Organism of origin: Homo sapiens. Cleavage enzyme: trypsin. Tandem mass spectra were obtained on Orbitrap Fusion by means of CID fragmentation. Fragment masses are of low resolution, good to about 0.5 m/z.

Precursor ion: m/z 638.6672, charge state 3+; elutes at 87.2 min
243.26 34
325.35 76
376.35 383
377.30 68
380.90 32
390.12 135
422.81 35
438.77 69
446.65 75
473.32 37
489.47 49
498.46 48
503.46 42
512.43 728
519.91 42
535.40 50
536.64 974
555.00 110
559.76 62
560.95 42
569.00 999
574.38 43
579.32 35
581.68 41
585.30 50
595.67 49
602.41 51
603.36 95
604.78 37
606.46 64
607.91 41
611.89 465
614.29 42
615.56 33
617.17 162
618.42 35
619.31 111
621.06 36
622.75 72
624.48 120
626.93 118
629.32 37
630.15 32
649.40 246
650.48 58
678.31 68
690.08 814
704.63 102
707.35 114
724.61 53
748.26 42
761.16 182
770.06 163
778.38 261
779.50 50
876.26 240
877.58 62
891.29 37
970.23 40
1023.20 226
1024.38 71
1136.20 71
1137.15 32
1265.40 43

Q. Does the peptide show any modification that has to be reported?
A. Yes, modified as follows: a TMT 6/10/11-plex tag on the N-terminus, oxidation on M1, carbamidomethylation on C10 and a TMT 6/10/11-plex tag on K11.

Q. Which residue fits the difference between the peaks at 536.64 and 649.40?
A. Here the gap is 112.76, a match for leucine or isoleucine (L/I) with its residue mass of 113.08.

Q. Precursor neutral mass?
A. Multiplying (m/z − 1.00728) by 3 gives a neutral mass of 1912.980 Da.

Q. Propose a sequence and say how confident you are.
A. (tmt)-M(ox)NQEQFIELC(cam)K(tmt), probability 99%

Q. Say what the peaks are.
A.
- b(7)++, 569.00
- y(2), 536.64
- b(9)++, 690.08
- b(6)++, 512.43
- y(1), 376.35
- y(4), 778.38
- y(3), 649.40
- b(5), 876.26
- b(10)++, 770.06
- y(4)++, 390.12
- b(8)-H2O++, 624.48
- b(3), 619.31
- y(3)++, 325.35
- b(5)++, 438.77
- y(3) isotope, 650.48
- y(4) isotope, 779.50
- b(4), 748.26
- y(6)++, 519.91

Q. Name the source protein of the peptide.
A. TBC1 domain family member 9B (TBC1D9B, Q66K14), residues 1022 to 1032.